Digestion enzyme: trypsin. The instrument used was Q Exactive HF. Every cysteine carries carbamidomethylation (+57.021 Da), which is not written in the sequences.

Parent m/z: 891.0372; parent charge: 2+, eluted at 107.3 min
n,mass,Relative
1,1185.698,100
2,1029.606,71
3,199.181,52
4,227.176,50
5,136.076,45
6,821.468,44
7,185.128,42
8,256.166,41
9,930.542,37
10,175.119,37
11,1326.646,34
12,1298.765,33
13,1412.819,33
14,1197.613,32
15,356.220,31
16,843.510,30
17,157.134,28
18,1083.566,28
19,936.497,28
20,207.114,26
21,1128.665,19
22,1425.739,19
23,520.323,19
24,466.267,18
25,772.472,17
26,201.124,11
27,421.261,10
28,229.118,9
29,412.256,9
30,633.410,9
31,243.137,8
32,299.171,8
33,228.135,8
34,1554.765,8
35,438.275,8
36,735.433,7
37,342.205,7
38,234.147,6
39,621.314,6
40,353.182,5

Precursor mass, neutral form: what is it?
1780.060 Da, obtained as 2 × (m/z − 1.00728).

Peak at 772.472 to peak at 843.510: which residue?
The distance between the peaks is 71.038, which fits the residue mass of alanine (A), 71.037.

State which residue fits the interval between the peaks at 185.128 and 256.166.
The residue matching the gap of 71.038 is alanine (A), residue mass 71.037.

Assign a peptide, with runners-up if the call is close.
AIALNLGVVSAGALVSGLR
Reliability: 99%

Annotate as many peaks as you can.
175.119 y1 +R | 772.472 y8 | 843.510 y9 +A | 930.542 y10 +S | 1029.606 y11 +V | 1128.665 y12 +V | 1185.698 y13 +G | 1298.765 y14 +L | 1412.819 y15 +N | 185.128 b2 +AI | 256.166 b3 +A | 466.267 b5-NH3 | 735.433 b8-NH3 | 157.134 a2 | 228.135 int. LN | 299.171 int. ALN | 412.256 int. IALN
Probably mixed in: ILEVENFDGMIVFVR, charge 2, m/z 890.97; its peaks: 227.176 b2 | 356.220 b3 | 520.323 y4 | 633.410 y5 | 821.468 y7 | 936.497 y8 | 1083.566 y9 | 1197.613 y10 | 1326.646 y11 | 1554.765 y13